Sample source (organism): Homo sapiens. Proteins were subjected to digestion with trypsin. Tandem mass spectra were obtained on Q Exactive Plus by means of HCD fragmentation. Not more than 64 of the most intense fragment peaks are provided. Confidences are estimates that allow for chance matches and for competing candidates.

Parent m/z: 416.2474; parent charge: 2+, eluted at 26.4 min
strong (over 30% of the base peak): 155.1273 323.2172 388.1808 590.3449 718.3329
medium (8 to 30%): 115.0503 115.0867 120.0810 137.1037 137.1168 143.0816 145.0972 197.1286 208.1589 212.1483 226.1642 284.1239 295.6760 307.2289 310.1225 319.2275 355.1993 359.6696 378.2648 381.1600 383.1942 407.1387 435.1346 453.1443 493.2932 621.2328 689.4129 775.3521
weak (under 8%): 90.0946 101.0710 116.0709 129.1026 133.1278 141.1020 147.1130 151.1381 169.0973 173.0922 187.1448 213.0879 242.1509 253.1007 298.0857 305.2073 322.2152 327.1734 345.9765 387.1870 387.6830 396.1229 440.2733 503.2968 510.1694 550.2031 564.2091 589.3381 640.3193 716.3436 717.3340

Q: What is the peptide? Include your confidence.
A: AAVPDAVGK(+4), 99%

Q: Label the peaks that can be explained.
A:
a2: 115.0867
y1-H2O: 133.1278
b2: 143.0816
y1: 151.1381
y2: 208.1589
b3: 242.1509
internal PDA: 284.1239
y6^2: 295.6760
y3: 307.2289
y4: 378.2648
internal AVPD: 383.1942
y5: 493.2932
y6: 590.3449
y7: 689.4129

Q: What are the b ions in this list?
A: b2 and b3.

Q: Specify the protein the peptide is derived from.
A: Sodium/potassium-transporting ATPase subunit alpha-1 (ATP1A1, P05023), residues 597 to 605; number of other genes with the same peptide: 2.

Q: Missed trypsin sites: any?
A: There are none.